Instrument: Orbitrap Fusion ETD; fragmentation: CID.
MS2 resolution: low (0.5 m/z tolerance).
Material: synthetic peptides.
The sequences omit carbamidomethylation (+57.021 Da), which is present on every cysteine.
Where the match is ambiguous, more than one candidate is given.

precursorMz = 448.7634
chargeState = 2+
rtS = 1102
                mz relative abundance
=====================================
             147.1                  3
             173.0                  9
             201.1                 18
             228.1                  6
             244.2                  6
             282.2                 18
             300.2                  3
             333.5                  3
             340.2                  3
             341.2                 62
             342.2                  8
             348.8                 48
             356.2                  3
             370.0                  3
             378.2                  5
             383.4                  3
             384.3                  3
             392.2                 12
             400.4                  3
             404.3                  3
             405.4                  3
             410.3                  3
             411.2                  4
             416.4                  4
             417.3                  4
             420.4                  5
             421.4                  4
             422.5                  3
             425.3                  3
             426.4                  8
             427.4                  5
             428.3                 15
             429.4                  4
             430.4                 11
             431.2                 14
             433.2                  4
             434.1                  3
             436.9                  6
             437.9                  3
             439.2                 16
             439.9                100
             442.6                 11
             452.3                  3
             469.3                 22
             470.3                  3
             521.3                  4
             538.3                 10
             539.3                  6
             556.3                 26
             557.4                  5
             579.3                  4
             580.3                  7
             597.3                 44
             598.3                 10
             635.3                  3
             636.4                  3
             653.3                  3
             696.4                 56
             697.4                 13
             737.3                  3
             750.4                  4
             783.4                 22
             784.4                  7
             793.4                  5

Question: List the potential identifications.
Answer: LSVQQPPK (99%)

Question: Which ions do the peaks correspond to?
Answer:
  147.1 y1
  173.0 a2
  201.1 b2
  244.2 y2
  282.2 b3-H2O
  300.2 b3
  341.2 y3
  348.8 y6^2
  392.2 y7^2
  410.3 b4-H2O
  411.2 b4-NH3
  428.3 b4
  429.4 b4 iso1
  439.9 p-H2O^2
  452.3 y4-NH3
  469.3 y4
  470.3 y4 iso1
  538.3 b5-H2O
  556.3 b5
  557.4 b5 iso1
  579.3 y5-H2O
  580.3 y5-NH3
  597.3 y5
  598.3 y5 iso1
  635.3 b6-H2O
  653.3 b6
  696.4 y6
  697.4 y6 iso1
  750.4 b7
  783.4 y7
  784.4 y7 iso1

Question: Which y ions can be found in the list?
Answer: y1, y2, y3, y4, y5, y6 and y7.

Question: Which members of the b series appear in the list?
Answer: b2, b3, b4, b5, b6 and b7.

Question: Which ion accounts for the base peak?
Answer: For m/z 439.9, the assignment is p-H2O^2: the whole peptide after loss of water.

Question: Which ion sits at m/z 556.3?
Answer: m/z 556.3 is identified as b5, representing the first 5 residues (LSVQQ), charge 1+.